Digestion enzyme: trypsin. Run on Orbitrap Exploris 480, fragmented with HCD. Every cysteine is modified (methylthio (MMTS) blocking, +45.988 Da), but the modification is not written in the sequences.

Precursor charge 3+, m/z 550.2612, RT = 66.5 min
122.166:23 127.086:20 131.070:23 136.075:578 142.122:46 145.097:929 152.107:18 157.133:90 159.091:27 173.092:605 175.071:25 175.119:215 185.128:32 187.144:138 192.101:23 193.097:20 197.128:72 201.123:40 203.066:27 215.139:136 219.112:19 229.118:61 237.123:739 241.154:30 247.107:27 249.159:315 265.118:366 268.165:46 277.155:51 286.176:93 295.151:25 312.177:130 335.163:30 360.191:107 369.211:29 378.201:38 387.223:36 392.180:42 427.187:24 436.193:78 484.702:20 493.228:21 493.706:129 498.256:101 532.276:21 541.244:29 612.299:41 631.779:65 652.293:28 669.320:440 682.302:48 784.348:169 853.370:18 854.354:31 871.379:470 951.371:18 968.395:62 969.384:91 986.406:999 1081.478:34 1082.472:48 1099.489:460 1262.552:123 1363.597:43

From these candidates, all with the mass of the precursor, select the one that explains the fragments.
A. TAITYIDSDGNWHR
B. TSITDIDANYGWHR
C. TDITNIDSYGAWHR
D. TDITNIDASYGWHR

The answer is A.

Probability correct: 99%
Peaks accounted for:
175.119	y1
312.177	y2
498.256	y3
612.299	y4
669.320	y5
335.163	y5²⁺
784.348	y6
871.379	y7
436.193	y7²⁺
986.406	y8
493.706	y8²⁺
1099.489	y9
1262.552	y10
631.779	y10²⁺
1363.597	y11
682.302	y11²⁺
173.092	b2
286.176	b3
387.223	b4
295.151	y2-NH3
652.293	y5-NH3
853.370	y7-H2O
854.354	y7-NH3
427.187	y7-H2O²⁺
968.395	y8-H2O
969.384	y8-NH3
484.702	y8-H2O²⁺
1081.478	y9-H2O
1082.472	y9-NH3
541.244	y9-H2O²⁺
268.165	b3-H2O
369.211	b4-H2O
532.276	b5-H2O
145.097	a2
157.133	internal AI-CO
175.071	internal DS-CO
185.128	internal AI
187.144	internal IT-CO
197.128	internal IT-H2O
201.123	internal ID-CO
203.066	internal DS
215.139	internal IT
229.118	internal ID
237.123	internal TY-CO
247.107	internal TY-H2O
249.159	internal YI-CO
265.118	internal TY
277.155	internal YI
360.191	internal ITY-H2O
378.201	internal ITY
392.180	internal YID
493.228	internal TYID
136.075	Imm-Y
159.091	Imm-W